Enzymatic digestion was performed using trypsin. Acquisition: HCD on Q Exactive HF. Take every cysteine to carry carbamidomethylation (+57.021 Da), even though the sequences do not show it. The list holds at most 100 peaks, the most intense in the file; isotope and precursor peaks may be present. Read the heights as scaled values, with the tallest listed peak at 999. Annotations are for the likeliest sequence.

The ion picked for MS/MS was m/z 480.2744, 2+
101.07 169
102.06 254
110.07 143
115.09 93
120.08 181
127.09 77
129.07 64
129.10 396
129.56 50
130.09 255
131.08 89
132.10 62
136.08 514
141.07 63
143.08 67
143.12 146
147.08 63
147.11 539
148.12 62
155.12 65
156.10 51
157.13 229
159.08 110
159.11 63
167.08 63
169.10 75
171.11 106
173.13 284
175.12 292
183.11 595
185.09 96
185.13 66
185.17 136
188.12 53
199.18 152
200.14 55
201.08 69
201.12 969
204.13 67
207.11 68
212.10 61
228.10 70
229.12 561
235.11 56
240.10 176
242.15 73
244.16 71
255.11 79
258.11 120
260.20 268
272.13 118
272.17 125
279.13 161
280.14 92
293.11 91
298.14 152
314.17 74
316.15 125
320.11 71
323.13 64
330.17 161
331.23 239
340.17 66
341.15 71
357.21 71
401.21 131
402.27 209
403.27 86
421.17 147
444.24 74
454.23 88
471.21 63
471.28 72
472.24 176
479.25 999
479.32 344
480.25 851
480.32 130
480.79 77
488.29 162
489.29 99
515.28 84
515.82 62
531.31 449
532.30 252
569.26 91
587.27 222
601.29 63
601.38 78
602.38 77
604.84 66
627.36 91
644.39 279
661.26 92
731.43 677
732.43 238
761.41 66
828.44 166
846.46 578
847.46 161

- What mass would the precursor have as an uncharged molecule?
  It is 958.534 Da, since (m/z − 1.00728) × 2 gives that value.

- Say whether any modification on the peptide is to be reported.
  No, there is none to report.

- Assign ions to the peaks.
  - 102.06: imm(E)
- 129.10: y_1-H2O+
- 130.09: y_1-NH3+
- 147.11: y_1+
- 148.12: y_1+ isotope
- 201.12: a_2+
- 229.12: b_2+
- 260.20: y_2+
- 272.13: int(EAA)
- 298.14: b_3-H2O+
- 314.17: int(LEA)
- 316.15: b_3+
- 330.17: int(SLE)
- 331.23: y_3+
- 357.21: y_7-H2O++
- 401.21: int(SLEA)
- 402.27: y_4+
- 403.27: y_4+ isotope
- 531.31: y_5+
- 644.39: y_6+
- 731.43: y_7+
- 732.43: y_7+ isotope
- 828.44: y_8-H2O+
- 846.46: y_8+
- 847.46: y_8+ isotope

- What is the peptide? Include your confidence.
  LDSLEAAIK (99%)

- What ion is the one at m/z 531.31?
  m/z: 531.31 | Ion: y_5+ | Description: the last 5 residues (EAAIK), charge 1+

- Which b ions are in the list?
  b2 and b3.

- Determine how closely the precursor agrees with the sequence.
  Error in ppm: +0.8 (calculated m/z 480.2740).